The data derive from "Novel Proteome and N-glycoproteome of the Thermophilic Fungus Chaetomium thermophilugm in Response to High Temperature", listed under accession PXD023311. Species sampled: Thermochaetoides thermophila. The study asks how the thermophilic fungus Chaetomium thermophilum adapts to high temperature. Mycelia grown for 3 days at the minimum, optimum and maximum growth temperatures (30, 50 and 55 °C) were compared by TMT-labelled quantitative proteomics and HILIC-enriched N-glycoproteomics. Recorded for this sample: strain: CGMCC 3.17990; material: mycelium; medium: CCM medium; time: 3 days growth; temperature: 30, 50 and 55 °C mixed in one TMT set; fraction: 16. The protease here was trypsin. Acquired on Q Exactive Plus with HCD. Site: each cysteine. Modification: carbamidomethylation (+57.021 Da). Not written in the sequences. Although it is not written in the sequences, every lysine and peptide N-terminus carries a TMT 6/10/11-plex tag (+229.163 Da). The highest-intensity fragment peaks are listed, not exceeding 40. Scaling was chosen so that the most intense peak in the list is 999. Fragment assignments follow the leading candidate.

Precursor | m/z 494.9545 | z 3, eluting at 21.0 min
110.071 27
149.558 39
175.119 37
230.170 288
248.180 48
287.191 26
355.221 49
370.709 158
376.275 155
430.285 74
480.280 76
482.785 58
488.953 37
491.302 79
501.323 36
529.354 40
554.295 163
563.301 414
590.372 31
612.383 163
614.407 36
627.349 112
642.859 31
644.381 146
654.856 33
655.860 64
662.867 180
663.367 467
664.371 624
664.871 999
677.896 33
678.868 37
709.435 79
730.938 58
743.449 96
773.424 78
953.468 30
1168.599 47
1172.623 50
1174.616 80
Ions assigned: nothing assigned
Candidate: no reliable match
Precursor neutral mass: 1481.842 Da